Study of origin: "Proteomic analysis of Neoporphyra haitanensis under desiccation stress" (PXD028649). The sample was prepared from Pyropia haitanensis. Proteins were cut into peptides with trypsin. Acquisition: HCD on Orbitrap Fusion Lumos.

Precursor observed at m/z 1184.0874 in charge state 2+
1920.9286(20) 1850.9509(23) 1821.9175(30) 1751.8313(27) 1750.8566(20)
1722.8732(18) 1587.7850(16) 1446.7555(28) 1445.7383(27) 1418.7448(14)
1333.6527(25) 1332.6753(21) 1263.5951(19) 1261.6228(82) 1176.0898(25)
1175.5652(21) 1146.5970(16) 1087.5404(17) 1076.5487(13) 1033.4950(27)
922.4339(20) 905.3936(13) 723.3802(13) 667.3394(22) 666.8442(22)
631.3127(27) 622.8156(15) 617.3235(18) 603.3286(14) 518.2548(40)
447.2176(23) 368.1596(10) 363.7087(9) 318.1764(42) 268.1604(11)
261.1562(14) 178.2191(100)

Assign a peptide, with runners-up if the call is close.
RGEFLSNTQLDALSSMVAEGNK [99%]

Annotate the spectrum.
1261.62 [b11] | 318.18 [y3] | 518.25 [y5] | 1445.74 [b13] | 631.31 [b11^2] | 1033.50 [b9] | 447.22 [y4] | 1332.68 [b12] | 1175.57 [precursor-NH3^2] | 1750.86 [b16] | 1920.93 [b18] | 922.43 [y9] | 617.32 [y6] | 1146.60 [b10] | 603.33 [b5] | 261.16 [y2] | 723.38 [b13^2] | 905.39 [y9-NH3]

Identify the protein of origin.
C-phycocyanin beta chain (cpcB, Q1XDB0, Pyropia yezoensis), residues 15 to 36 (other genes whose proteins hold it: 2).